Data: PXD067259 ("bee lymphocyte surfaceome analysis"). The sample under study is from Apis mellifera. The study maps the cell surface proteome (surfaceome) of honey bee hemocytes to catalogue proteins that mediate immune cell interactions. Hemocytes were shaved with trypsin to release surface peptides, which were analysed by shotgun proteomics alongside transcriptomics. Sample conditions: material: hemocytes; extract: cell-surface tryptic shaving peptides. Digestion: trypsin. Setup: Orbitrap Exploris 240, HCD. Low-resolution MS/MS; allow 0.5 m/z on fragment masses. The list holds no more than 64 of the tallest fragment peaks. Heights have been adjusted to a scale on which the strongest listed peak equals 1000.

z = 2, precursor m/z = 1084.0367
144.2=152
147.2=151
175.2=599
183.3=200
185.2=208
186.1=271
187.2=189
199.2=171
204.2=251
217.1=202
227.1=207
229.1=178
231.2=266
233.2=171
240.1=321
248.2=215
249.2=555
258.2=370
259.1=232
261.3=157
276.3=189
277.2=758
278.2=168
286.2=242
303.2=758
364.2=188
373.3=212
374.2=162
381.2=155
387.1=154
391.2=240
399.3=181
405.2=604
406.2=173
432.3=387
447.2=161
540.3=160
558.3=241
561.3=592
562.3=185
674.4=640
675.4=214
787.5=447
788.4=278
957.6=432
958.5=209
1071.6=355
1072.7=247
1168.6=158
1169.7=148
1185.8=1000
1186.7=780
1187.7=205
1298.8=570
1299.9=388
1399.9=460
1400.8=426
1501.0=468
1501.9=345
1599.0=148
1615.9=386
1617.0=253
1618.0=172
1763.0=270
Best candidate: FEQFDTTINNGLLLEEQR
Confidence: very high, 99%
Modified residues: none
Mass error: -0.2 ppm
Share of listed intensity explained: 68%
Cleavages seen: 15 of 17
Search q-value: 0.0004
Species: Apis mellifera
Precursor neutral mass: 2166.059 Da
Termini: one end was not made by the enzyme
Order not fixed by the main ion series: F1-E2, G11-L12
Assignments: y1+ 175.2, a2+ 249.2, b2+ 277.2, y2-NH3+ 286.2, y2+ 303.2, b3-H2O+ 387.1, b3+ 405.2, b3+ 13C 406.2, y3+ 432.3, y4+ 561.3, y4+ 13C 562.3, y5+ 674.4, y5+ 13C 675.4, y6+ 787.5, y6+ 13C 788.4, y8+ 957.6, y8+ 13C 958.5, y9+ 1071.6, y9+ 13C 1072.7, y10-NH3+ 1168.6, y10+ 1185.8, y10+ 13C 1186.7, y11+ 1298.8, y11+ 13C 1299.9, y12+ 1399.9, y12+ 13C 1400.8, y13+ 1501.0, y13+ 13C 1501.9, y14-NH3+ 1599.0, y14+ 1615.9, y14+ 13C 1617.0, y15+ 1763.0